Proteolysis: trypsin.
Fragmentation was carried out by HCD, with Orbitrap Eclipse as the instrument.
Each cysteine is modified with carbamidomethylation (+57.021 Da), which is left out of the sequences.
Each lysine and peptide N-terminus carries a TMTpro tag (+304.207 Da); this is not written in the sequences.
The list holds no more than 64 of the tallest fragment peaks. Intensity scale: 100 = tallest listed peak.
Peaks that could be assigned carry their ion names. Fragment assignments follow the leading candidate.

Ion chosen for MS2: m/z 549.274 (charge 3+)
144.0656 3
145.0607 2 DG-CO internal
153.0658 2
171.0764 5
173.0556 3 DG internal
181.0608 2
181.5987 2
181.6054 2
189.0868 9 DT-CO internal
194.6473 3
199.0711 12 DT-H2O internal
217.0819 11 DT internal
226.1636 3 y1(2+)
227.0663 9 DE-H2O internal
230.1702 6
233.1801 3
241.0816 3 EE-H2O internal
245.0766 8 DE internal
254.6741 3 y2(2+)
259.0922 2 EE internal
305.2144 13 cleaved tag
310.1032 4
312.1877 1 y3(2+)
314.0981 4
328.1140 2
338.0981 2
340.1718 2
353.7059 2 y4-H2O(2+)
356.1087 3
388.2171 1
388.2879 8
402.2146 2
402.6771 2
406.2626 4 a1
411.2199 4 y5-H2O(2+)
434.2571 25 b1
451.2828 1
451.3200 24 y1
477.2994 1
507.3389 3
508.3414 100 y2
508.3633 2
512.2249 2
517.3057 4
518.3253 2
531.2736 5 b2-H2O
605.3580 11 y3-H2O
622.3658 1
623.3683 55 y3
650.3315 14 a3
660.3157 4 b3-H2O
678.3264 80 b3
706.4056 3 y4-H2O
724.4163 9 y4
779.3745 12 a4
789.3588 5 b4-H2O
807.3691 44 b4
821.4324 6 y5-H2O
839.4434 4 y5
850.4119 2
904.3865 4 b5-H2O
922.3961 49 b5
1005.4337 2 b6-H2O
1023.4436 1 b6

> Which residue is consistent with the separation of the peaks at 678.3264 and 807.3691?
Observed difference: 129.0427. Matching residue: glutamate (E). Residue mass: 129.0426.

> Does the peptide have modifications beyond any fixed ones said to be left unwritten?
No.

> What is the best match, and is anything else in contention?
{"EDEEDTDGK": 0.99}

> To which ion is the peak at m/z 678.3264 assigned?
Peak at m/z 678.3264, assigned b3: the first 3 residues (EDE), charge 1+.

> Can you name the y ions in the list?
y1, y2, y3, y4 and y5.